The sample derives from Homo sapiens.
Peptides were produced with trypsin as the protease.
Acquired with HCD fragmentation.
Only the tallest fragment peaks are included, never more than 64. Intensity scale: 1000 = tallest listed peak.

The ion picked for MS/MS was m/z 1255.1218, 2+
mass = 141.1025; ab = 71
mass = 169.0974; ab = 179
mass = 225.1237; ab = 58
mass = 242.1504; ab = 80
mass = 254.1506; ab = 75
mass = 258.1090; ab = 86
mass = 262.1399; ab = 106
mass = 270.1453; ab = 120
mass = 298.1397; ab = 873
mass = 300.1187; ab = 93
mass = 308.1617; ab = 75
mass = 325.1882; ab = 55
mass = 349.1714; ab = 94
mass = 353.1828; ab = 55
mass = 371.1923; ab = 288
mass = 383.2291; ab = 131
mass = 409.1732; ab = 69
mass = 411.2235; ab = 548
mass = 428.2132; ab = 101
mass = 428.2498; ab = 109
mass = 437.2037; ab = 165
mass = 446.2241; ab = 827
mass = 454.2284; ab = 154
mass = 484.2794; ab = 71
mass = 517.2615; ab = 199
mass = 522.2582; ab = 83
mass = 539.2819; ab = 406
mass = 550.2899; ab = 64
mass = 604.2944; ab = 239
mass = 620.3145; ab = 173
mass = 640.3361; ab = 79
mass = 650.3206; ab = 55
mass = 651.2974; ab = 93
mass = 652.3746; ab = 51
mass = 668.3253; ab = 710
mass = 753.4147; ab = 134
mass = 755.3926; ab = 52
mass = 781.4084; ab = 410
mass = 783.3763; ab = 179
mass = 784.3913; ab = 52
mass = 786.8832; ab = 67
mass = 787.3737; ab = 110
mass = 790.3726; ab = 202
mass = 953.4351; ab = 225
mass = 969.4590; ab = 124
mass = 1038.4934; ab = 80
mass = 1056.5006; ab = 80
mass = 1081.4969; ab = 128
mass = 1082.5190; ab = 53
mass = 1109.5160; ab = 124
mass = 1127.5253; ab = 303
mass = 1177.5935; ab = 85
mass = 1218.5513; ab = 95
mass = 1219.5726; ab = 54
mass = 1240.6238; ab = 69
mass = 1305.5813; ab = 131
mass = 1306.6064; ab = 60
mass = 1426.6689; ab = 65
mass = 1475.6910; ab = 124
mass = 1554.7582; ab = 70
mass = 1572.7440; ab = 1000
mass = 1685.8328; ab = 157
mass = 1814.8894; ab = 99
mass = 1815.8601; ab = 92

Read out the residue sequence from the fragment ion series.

Precursor: m/z 1255.1218; charge: 2+; neutral mass: 2508.229 Da.

Take water plus a proton (19.018) as the start and read the y series from the C-terminus:
y2 262.1399: +243.1221 = tentatively D + K, or R + S, order unknown
y3 349.1714: +87.0315 = S
y4 446.2241: +97.0527 = P
y5 517.2615: +71.0374 = A
y6 604.2944: +87.0329 = S
y7 790.3726: +186.0782 = W
y8 953.4351: +163.0625 = Y
y9 1081.4969: +128.0618 = Q
y10 1218.5513: +137.0544 = H
y11 1305.5813: +87.0300 = S
y13 1475.6910: +170.1097 = tentatively A + V, or G + L/I, order unknown
y14 1572.7440: +97.0530 = P
y15 1685.8328: +113.0888 = L/I
y16 1814.8894: +129.0566 = E
What remains between the final y ion and the whole peptide (MH+)? 694.35 = a gap that this step does not resolve

b ladder as read from the N-terminus, with a proton (1.007) as the base:
b2 254.1506: +253.1433 = tentatively P + R, order unknown
b3 325.1882: +71.0376 = A
b4 454.2284: +129.0402 = E

Between the cleavages of b 454.2284 and y 1814.8894, by the precursor mass: 241.13 = tentatively L/I + Q, order unknown

So far the sequence reads <gap 253.1433>AE<gap 241.13>ELP<gap 170.1097>SHQYWSAPS<gap 243.1221>, with masses in place of the unread parts. Read L as L or I.

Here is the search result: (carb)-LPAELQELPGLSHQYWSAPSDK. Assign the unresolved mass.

253.1433 Da is (carb)-LP, whose residues add up to 253.143.
241.13 Da is LQ, whose residues add up to 241.143.
170.1097 Da is GL, whose residues add up to 170.106.
243.1221 Da is DK, whose residues add up to 243.122.
Whole peptide: calculated 2508.229 Da, measured 2508.229.

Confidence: 99%
Annotated peaks: b2 254.1506; y2 262.1399; int(PAE) 298.1397; int(PSD) 300.1187; b3 325.1882; y3 349.1714; int(ELQ-H2O) 353.1828; int(ELQ) 371.1923; int(PAEL) 411.2235; y4-H2O 428.2132; y4 446.2241; b4 454.2284; int(LQEL) 484.2794; y5 517.2615; int(PAELQ) 539.2819; y6 604.2944; int(PGLSHQ) 620.3145; int(PAELQE) 668.3253; y14^2 786.8832; y7 790.3726; y8 953.4351; y9 1081.4969; y10 1218.5513; y11 1305.5813; y13 1475.6910; y14 1572.7440; y15 1685.8328; y16 1814.8894